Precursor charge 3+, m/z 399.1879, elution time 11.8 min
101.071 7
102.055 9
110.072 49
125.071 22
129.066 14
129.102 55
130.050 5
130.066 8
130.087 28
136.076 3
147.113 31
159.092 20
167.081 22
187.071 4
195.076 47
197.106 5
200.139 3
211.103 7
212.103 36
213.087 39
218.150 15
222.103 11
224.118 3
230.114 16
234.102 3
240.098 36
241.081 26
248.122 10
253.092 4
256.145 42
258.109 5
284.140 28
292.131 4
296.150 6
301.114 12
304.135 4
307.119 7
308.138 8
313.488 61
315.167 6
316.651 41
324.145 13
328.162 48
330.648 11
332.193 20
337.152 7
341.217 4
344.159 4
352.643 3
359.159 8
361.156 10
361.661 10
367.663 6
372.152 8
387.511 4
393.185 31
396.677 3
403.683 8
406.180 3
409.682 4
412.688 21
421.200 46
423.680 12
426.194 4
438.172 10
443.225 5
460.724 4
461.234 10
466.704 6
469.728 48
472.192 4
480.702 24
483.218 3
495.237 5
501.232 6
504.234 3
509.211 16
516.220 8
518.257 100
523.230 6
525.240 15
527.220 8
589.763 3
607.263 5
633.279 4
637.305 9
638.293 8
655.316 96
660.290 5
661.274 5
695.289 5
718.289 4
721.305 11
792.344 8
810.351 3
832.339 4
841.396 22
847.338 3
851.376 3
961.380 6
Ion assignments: 147.113 y1+ +K; 218.150 y2+ +A; 332.193 y3+ +N; 461.234 y4+ +E; 518.257 y5+ +G; 655.316 y6+ +H; 328.162 y6++; 841.396 y7+ +W; 421.200 y7++; 469.728 y8++ +P; 313.488 y8+++; 258.109 b2+ +QE; 129.102 y1-H2O+; 130.087 y1-NH3+; 200.139 y2-H2O+; 315.167 y3-NH3+; 443.225 y4-H2O+; 501.232 y5-NH3+; 637.305 y6-H2O+; 638.293 y6-NH3+; 412.688 y7-NH3++; 460.724 y8-H2O++; 525.240 y9-H2O++; 240.098 b2-H2O+; 241.081 b2-NH3+; 337.152 b3-H2O+; 523.230 b4-H2O+; 660.290 b5-H2O+; 661.274 b5-NH3+; 330.648 b5-H2O++; 718.289 b6-NH3+; 359.159 b6-H2O++; 847.338 b7-NH3+; 423.680 b7-H2O++; 961.380 b8-NH3+; 480.702 b8-H2O++; 516.220 b9-H2O++; 101.071 a1+; 230.114 a2+; 393.185 p-H2O+++; 187.071 int GE; 256.145 int PW-CO; 284.140 int PW; 296.150 int WH-CO; 301.114 int GEN; 324.145 int WH; 372.152 int GENA; 438.172 int HGEN; 607.263 int PWHGE; 721.305 int PWHGEN; 102.055 imm. E; 110.072 imm. H; 159.092 imm. W
Match: QEPWHGENAK
Confidence in the match: very high, 99%
Modified residues: none
Chemical formula: C52H74N16O17
Mass error: +0.1 ppm
Share of listed intensity explained: 71%
Backbone bonds with an ion: 8 of 9
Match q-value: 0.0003
Protein match: Semenogelin-1 (SEMG1, P04279)

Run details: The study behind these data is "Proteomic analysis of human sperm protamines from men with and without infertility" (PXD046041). The biological material was derived from Homo sapiens. Hypotonic sperm lysis, reduction/alkylation, HCl acid extraction and TCA precipitation of protamines; SDS-PAGE protamine 1/2 bands digested with trypsin, chymotrypsin or elastase; nanoLC C18 30 min gradient, Orbitrap Fusion Lumos data-dependent MS/MS. The sample: material: sperm; extract: acid-extracted protamines, gel bands of protamine 1 and 2. Digestion protease: trypsin. Mass spectrometer used: Orbitrap Fusion Lumos.